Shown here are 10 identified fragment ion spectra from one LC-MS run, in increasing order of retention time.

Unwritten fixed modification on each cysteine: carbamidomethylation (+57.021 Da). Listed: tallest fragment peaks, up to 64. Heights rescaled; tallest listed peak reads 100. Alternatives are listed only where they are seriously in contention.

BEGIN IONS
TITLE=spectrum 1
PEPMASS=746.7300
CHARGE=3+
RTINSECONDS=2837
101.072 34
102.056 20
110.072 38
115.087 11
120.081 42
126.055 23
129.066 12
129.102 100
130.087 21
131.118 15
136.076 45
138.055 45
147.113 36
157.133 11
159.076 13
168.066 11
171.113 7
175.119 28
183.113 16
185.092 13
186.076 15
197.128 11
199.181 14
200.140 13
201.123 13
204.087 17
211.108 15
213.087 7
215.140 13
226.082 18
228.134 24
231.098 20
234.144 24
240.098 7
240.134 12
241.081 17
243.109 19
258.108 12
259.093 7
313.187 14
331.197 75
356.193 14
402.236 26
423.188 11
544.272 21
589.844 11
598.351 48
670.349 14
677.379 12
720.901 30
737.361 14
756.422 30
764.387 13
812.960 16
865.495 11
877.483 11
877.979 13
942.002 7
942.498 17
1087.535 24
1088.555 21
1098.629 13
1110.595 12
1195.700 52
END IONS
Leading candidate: INQEELASGTPPARFPKAPSK (prob. 90%)
Order not fixed by the main ion series: I1-N2, G9-T10, P12-K17
Peak annotations: 129.102 is y(1)-H2O, 331.197 is y(3), 1195.700 is y(11), 598.351 is y(11) 2+, 120.081 is Imm-F, 147.113 is y(1), 101.072 is Imm-Q, 756.422 is y(15) 2+, 720.901 is y(14) 2+, 402.236 is y(4), 228.134 is b(2), 234.144 is y(2), 130.087 is y(1)-NH3, 102.056 is Imm-E, 812.960 is y(16) 2+, 211.108 is b(2)-NH3, 313.187 is y(3)-H2O, 356.193 is b(3), 877.979 is y(17) 2+ iso1, 1098.629 is y(10), 200.140 is a(2), 677.379 is y(13) 2+, 589.844 is y(11)-NH3 2+, 877.483 is y(17) 2+, 942.002 is y(18) 2+

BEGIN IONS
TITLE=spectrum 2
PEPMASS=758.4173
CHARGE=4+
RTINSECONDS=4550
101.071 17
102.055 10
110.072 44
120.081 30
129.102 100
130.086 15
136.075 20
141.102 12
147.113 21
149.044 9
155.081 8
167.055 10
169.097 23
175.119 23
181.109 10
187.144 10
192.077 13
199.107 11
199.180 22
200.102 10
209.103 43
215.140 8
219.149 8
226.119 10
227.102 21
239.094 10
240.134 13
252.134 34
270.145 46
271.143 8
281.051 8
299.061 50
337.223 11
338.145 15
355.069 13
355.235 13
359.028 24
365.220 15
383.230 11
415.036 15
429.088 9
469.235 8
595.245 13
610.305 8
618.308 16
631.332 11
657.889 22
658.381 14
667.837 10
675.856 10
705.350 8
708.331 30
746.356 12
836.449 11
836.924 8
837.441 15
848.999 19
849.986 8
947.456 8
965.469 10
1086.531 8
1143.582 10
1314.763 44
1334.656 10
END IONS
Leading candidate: AHEEQLKEAQAVPATLPELEATKASLKK (prob. 90%)
Order not fixed by the main ion series: A1-H2, E4-Q5, K7-E8, A9-A11, P13-L16, P17-K27
Peak annotations: 129.102 is y(1)-H2O, 270.145 is internal PAT, 1314.763 is y(12), 110.072 is Imm-H, 209.103 is b(2), 252.134 is internal PAT-H2O, 708.331 is b(6), 657.889 is y(12) 2+, 147.113 is y(1), 848.999 is y(16) 2+, 101.071 is Imm-Q, 618.308 is b(11) 2+, 130.086 is y(1)-NH3, 338.145 is b(3), 595.245 is b(5), 383.230 is internal PATL, 102.055 is Imm-E, 667.837 is b(12) 2+, 181.109 is a(2), 1334.656 is b(12), 965.469 is b(8), 947.456 is b(8)-H2O

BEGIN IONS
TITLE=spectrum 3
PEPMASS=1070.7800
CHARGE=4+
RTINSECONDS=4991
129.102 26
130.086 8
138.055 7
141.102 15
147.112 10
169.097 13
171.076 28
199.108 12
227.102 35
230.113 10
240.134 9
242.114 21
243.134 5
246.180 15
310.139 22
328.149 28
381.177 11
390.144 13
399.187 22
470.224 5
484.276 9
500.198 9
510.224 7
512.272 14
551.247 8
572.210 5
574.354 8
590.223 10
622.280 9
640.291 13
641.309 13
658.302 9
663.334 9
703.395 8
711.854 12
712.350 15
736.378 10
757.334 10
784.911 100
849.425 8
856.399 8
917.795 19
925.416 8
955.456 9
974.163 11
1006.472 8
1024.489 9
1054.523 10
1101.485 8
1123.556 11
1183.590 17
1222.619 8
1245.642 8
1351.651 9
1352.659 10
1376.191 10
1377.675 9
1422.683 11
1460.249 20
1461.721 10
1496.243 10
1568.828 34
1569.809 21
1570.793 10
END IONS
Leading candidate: STAPETAIECTQAPAPASEDEKVVVEPPEGEEKVEKAEVK selected as M+1 (prob. 90%)
Order not fixed by the main ion series: S1-A7, I8-A13, P14-A15, P16-V25, P28-V34, K36-E38
Peak annotations: 784.911 is y(14) 2+, 1568.828 is y(14), 171.076 is b(2)-H2O, 328.149 is internal PET, 129.102 is y(1)-H2O, 399.187 is internal TAPE, 310.139 is internal PET-H2O, 242.114 is b(3)-H2O, 1460.249 is y(27) 2+, 917.795 is y(25) 3+, 246.180 is y(2), 512.272 is internal PETAI, 390.144 is internal CTQ, 640.291 is b(7)-H2O, 641.309 is internal PETAIE, 381.177 is internal PPEG, 147.112 is y(1), 736.378 is y(13) 2+, 1376.191 is y(25) 2+, 658.302 is b(7), 240.134 is internal APA, 500.198 is internal PASED, 703.395 is y(6), 130.086 is y(1)-NH3, 849.425 is y(15) 2+, 574.354 is y(5)

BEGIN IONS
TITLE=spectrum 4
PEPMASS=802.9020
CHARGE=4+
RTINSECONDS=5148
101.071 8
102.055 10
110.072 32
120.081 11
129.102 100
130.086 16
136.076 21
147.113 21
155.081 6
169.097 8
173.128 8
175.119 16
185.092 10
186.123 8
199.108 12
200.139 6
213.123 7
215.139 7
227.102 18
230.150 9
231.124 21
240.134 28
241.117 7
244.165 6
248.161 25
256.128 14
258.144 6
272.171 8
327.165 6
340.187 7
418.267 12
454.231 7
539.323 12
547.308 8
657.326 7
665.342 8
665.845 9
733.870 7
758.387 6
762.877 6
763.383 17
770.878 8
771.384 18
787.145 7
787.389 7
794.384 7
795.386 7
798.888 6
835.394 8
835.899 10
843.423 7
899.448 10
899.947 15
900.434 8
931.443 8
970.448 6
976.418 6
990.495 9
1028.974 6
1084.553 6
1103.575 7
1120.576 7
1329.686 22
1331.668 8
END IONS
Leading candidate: KEYEEIM(+15.99)RDYIQKHPELNISEEGITK (prob. 90%)
Order not fixed by the main ion series: Y3-K13, P15-L17, N18-I19, S20-E21, G23-I24
Peak annotations: 129.102 is y(1)-H2O, 110.072 is Imm-H, 240.134 is b(2)-H2O, 248.161 is y(2), 1329.686 is y(12), 147.113 is y(1), 136.076 is Imm-Y, 763.383 is y(7), 130.086 is y(1)-NH3, 418.267 is y(4), 102.055 is Imm-E, 665.845 is y(12) 2+ iso1, 230.150 is a(2), 990.495 is y(9), 665.342 is y(12) 2+, 770.878 is y(25) 4+, 101.071 is Imm-Q, 547.308 is y(5), 931.443 is b(14)-H2O 2+, 241.117 is b(2)-NH3, 733.870 is y(13) 2+, 340.187 is internal PEL, 454.231 is internal PELN, 258.144 is b(2)

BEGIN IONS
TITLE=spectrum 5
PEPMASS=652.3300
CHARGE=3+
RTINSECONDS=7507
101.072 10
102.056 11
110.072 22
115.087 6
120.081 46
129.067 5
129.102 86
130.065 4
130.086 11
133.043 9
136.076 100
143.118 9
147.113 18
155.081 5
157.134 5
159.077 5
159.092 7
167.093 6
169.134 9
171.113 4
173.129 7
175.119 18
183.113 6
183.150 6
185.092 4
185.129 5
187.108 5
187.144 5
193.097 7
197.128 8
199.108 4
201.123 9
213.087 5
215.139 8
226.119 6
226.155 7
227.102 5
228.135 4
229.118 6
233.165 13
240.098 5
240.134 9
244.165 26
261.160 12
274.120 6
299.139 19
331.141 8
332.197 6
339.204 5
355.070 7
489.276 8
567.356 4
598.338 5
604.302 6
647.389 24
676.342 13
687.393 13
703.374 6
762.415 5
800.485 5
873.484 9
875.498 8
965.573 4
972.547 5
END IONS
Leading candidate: YYTSYKDAYIGLCLPK (prob. 90%)
Order not fixed by the main ion series: Y1-Y9, G11-L14
Peak annotations: 136.076 is Imm-Y, 129.102 is y(1)-H2O, 244.165 is y(2), 299.139 is a(2), 147.113 is y(1), 687.393 is y(6), 130.086 is y(1)-NH3, 133.043 is Imm-C(cam), 331.141 is internal GLC, 226.155 is y(2)-H2O, 800.485 is y(7)

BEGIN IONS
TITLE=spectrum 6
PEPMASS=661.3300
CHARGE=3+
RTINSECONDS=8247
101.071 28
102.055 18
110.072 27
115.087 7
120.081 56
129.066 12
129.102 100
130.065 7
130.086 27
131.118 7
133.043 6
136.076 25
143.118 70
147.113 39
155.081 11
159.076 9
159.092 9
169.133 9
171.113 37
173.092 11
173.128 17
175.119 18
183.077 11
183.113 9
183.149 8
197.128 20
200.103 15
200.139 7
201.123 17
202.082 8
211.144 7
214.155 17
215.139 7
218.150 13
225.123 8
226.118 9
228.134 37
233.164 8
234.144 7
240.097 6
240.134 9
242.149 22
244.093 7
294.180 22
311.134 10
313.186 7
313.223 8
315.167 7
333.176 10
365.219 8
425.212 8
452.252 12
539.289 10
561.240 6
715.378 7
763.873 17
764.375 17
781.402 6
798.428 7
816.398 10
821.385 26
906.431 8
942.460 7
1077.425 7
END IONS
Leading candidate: VAGIN(+0.98)ACGRGPFSEISAFK (prob. 99%)
Order not fixed by the main ion series: V1-A2, A6-F12, S13-I15
Peak annotations: 129.102 is y(1)-H2O, 143.118 is a(2), 120.081 is Imm-F, 147.113 is y(1), 228.134 is b(3), 171.113 is b(2), 130.086 is y(1)-NH3, 821.385 is y(15) 2+, 242.149 is internal AGI, 294.180 is y(2), 102.055 is Imm-E, 764.375 is y(7)-NH3, 763.873 is y(14) 2+, 452.252 is y(4), 183.113 is y(3) 2+, 906.431 is y(17) 2+, 365.219 is y(3), 200.139 is a(3), 133.043 is Imm-C(cam), 781.402 is y(7)

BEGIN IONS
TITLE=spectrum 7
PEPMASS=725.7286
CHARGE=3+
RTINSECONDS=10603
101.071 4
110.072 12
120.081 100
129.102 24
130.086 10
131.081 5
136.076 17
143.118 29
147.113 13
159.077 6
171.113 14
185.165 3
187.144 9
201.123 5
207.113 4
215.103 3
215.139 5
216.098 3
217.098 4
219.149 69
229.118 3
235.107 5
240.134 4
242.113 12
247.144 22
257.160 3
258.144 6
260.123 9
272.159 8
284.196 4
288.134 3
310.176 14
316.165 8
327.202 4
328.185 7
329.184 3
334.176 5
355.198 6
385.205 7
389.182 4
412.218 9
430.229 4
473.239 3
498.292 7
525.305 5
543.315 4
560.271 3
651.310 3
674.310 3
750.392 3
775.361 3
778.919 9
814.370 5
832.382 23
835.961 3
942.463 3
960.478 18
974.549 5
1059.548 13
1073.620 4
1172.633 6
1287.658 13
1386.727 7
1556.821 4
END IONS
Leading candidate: VFSATLGLVDIVKGTNSYYK (prob. 99%)
Order not fixed by the main ion series: V1-F2, A4-L6, G7-L8
Peak annotations: 120.081 is Imm-F, 219.149 is a(2), 143.118 is internal LG-CO, 129.102 is y(1)-H2O, 832.382 is y(7), 247.144 is b(2), 960.478 is y(8), 136.076 is Imm-Y, 310.176 is y(2), 171.113 is internal LG, 1287.658 is y(11), 1059.548 is y(9), 147.113 is y(1), 242.113 is internal SAT-H2O, 130.086 is y(1)-NH3, 260.123 is internal SAT, 778.919 is y(14) 2+, 187.144 is internal TL-CO, 316.165 is b(3)-H2O, 272.159 is internal TLG, 1386.727 is y(12), 328.185 is internal LVD, 385.205 is internal GLVD, 1172.633 is y(10), 159.077 is internal SA, 215.139 is internal TL, 201.123 is internal DI-CO, 131.081 is internal SA-CO, 235.107 is internal FS, 334.176 is b(3), 814.370 is y(7)-H2O, 284.196 is internal LGL, 217.098 is internal FS-H2O, 207.113 is internal FS-CO, 1556.821 is y(14), 215.103 is internal VD, 674.310 is y(5), 229.118 is internal DI, 216.098 is internal TN, 473.239 is y(3), 942.463 is y(8)-H2O, 560.271 is y(4), 775.361 is y(6)

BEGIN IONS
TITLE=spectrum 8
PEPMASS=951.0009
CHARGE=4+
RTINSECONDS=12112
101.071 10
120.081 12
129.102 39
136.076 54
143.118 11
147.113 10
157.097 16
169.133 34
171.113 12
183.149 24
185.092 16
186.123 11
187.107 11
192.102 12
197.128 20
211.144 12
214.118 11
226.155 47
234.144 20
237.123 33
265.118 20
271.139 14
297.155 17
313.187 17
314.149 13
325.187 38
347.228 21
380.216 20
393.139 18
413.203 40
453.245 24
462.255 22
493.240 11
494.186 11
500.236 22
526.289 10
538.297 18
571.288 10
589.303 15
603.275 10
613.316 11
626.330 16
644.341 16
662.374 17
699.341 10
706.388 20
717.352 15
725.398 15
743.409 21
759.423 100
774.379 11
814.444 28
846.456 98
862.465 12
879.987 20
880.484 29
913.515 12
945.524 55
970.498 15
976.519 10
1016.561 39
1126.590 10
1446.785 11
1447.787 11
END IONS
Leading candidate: YTPVQQGPVGVNVTYGGDPIPKSPFSVAVSPSLDLSK (prob. 90%)
Order not fixed by the main ion series: Y1-T2, P3-Q5, P8-V9, G10-V11, N12-I20, P21-S23, P24-V27, S32-L33
Peak annotations: 759.423 is y(7), 846.456 is y(8), 945.524 is y(9), 136.076 is Imm-Y, 226.155 is internal PK, 413.203 is internal PSLD, 129.102 is y(1)-H2O, 1016.561 is y(10), 325.187 is internal PVQ, 169.133 is internal PV-CO, 237.123 is a(2), 880.484 is y(17) 2+ iso1, 183.149 is internal PI-CO, 453.245 is internal PVQQ, 462.255 is y(4), 347.228 is y(3), 265.118 is b(2), 879.987 is y(17) 2+, 234.144 is y(2), 380.216 is y(7) 2+, 197.128 is internal PV, 393.139 is internal YGGD, 313.187 is internal VNV, 662.374 is y(6), 644.341 is internal PKSPFS, 157.097 is internal VG, 185.092 is internal SP, 970.498 is b(9), 717.352 is b(6), 589.303 is b(5), 271.139 is internal GVN, 171.113 is internal VA, 120.081 is Imm-F, 211.144 is internal PI, 186.123 is internal VN-CO, 613.316 is internal PSLDLS, 1447.787 is y(14) iso1, 1446.785 is y(14), 143.118 is internal VA-CO, 774.379 is b(7), 187.107 is internal SV, 214.118 is internal VN, 101.071 is Imm-Q, 147.113 is y(1), 699.341 is b(6)-H2O, 571.288 is b(5)-H2O, 526.289 is internal PSLDL, 1126.590 is b(11)

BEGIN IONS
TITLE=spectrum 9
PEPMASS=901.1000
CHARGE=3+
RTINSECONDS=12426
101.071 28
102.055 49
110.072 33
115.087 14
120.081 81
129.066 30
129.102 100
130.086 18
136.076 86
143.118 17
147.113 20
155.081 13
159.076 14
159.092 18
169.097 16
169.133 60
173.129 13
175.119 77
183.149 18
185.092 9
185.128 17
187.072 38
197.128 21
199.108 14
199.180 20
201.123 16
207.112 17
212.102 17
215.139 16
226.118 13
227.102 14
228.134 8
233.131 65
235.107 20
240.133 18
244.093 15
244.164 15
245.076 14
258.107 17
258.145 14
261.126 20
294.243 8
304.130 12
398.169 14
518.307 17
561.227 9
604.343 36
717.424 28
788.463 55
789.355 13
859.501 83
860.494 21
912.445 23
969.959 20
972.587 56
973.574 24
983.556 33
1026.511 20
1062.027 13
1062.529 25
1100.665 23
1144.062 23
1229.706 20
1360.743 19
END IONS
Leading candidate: AGEGTYALDSESCMEKLAALSASLAR (prob. 99%)
Order not fixed by the main ion series: A1-G2, G4-Y6, S10-C13, S21-A25
Peak annotations: 136.076 is Imm-Y, 859.501 is y(9), 175.119 is y(1), 972.587 is y(10), 788.463 is y(8), 102.055 is Imm-E, 604.343 is y(6), 129.066 is b(2), 717.424 is y(7), 101.071 is a(2), 1062.529 is y(20) 2+ iso1, 1100.665 is y(11), 912.445 is y(17) 2+, 1026.511 is y(19) 2+, 969.959 is y(18) 2+, 1229.706 is y(12), 1360.743 is y(13), 258.107 is b(3), 244.093 is internal GEG, 398.169 is b(5)-H2O, 1062.027 is y(20) 2+, 561.227 is b(6)-H2O

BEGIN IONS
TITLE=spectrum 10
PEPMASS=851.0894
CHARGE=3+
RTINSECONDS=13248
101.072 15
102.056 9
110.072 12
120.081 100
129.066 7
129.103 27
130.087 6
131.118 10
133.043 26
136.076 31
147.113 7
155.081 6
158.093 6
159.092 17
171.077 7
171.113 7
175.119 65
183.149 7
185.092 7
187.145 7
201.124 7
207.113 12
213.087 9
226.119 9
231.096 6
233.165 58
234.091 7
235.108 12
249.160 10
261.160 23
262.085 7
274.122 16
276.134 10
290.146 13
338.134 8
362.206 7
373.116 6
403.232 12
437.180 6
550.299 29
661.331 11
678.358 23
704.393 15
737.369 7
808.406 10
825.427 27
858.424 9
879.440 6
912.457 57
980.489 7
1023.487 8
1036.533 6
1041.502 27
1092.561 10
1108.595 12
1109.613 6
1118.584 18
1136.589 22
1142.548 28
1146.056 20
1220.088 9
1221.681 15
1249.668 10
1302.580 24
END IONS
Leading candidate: IFTWRFPSTICTESFQFLDR (prob. 99%)
Order not fixed by the main ion series: I1-F2, W4-R5, F6-T9
Peak annotations: 120.081 is Imm-F, 175.119 is y(1), 233.165 is a(2), 912.457 is y(7), 550.299 is y(4), 1142.548 is y(9), 1041.502 is y(8), 825.427 is y(6), 133.043 is Imm-C(cam), 1302.580 is y(10), 261.160 is b(2), 678.358 is y(5), 1136.589 is b(9), 1146.056 is y(18) 2+, 1118.584 is b(9)-H2O, 159.092 is Imm-W, 274.122 is internal IC, 704.393 is b(5), 101.072 is Imm-Q, 1221.681 is a(10), 290.146 is y(2), 403.232 is y(3), 1108.595 is a(9), 235.108 is internal SF, 207.113 is internal SF-CO, 661.331 is y(5)-NH3, 808.406 is y(6)-NH3, 276.134 is internal FQ, 1249.668 is b(10), 102.056 is Imm-E, 213.087 is internal TE-H2O, 1023.487 is y(8)-H2O, 362.206 is b(3), 234.091 is internal CT-CO, 262.085 is internal CT, 185.092 is internal PS, 231.096 is internal TE, 158.093 is y(1)-NH3

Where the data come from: In terms of species, the sample is from Homo sapiens. Experimental condition: material: peripheral blood mononuclear cells; treatment: inflammatory stimulation plus dexamethasone; extract: nuclear proteins; method: Q Exactive LC-MS/MS. The protein sample was treated with trypsin for digestion. The method of fragmentation was HCD.